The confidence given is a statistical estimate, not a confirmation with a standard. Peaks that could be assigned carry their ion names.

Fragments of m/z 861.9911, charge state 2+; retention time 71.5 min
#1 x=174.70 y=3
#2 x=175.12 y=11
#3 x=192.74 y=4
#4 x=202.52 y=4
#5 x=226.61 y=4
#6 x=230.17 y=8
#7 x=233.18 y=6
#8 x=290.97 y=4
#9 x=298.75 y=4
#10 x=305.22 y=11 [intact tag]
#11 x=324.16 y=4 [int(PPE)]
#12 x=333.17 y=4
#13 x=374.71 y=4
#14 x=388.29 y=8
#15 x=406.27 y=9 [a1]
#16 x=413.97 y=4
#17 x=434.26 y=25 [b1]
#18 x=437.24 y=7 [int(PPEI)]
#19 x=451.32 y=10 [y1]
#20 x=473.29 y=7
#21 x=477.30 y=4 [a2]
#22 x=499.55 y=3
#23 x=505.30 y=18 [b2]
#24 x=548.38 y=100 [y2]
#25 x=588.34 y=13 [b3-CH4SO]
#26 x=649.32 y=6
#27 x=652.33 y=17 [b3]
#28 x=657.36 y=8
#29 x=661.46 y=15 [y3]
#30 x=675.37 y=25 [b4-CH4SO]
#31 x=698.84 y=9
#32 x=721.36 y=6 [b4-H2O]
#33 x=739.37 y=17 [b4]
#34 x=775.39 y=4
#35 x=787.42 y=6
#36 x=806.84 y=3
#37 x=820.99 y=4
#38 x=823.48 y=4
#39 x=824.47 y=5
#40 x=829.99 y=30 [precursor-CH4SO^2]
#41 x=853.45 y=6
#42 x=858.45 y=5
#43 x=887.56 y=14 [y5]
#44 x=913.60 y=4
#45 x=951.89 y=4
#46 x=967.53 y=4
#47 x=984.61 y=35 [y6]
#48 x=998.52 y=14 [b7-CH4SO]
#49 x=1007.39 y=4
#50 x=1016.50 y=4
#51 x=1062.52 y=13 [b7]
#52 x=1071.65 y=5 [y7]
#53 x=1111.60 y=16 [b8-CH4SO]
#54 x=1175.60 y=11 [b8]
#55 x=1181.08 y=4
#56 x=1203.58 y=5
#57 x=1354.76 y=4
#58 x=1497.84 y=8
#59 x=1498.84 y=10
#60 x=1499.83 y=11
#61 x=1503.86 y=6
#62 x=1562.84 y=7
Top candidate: (tmtpro)-EAM(ox)SPPEIPK(tmtpro)
P(correct): 0.99
Mods: a TMTpro tag on the N-terminus, oxidation on M3 and a TMTpro tag on K10
Chemical formula: C64[13C]14H129N13[15N]4O23S
Monoisotopic mass: 1721.9519 Da
Error: +9.1 ppm
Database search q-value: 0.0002
Protein: Calmodulin-binding transcription activator 1 (Camta1, A2A891)
Protein positions: 1202-1211
Taxon: Mus musculus
Measured neutral mass: 1721.968 Da
Stretches of unproven order: P6-E7

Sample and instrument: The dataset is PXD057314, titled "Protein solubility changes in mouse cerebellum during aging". The sample was sourced from Mus musculus. Recorded for this sample: run type: fraction series; material: cerebellum; fraction: 54. Enzyme used for proteolysis: trypsin. Fragment spectra were generated by HCD and measured on Orbitrap Exploris 480.